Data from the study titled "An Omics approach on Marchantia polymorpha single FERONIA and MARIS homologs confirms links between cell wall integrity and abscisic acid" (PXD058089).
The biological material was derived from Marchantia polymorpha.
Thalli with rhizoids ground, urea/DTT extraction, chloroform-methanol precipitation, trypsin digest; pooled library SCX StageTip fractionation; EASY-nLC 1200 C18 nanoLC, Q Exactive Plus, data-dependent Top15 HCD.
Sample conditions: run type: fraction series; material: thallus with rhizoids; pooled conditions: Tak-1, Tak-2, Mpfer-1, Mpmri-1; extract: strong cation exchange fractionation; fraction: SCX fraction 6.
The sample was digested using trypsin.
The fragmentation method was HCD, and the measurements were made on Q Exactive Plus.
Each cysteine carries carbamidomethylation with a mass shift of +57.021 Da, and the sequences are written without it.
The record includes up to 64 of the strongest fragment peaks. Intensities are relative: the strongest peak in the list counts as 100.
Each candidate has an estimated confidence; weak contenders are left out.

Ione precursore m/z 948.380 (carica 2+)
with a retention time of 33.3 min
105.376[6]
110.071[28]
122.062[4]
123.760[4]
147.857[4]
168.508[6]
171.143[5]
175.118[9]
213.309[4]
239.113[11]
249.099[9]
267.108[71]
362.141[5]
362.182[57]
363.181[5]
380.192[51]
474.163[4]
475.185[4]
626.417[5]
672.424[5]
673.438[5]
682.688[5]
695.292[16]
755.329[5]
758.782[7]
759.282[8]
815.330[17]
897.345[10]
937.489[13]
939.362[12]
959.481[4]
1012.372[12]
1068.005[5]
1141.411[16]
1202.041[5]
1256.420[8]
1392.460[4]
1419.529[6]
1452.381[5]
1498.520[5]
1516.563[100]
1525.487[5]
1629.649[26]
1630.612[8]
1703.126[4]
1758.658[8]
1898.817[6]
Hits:
  HELPYDEDSDSSSGSDR, 99%
Modified residues: none
Share of listed intensity explained: 76%
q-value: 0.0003
Neutral mass: 1894.745 Da
Order not shown by the fragments: H1-E2, Y5-D6, S9-D10, S11-D16
Peaks accounted for: 175.118 -> y1; 695.292 -> y7; 897.345 -> y9; 1012.372 -> y10; 1141.411 -> y11; 1419.529 -> y13; 1516.563 -> y14; 758.782 -> y14^2; 1629.649 -> y15; 815.330 -> y15^2; 267.108 -> b2; 380.192 -> b3; 755.329 -> b6; 249.099 -> b2-H2O; 362.182 -> b3-H2O; 239.113 -> a2; 939.362 -> parent-H2O^2; 110.071 -> imm. H; 759.282 -> y14^2+i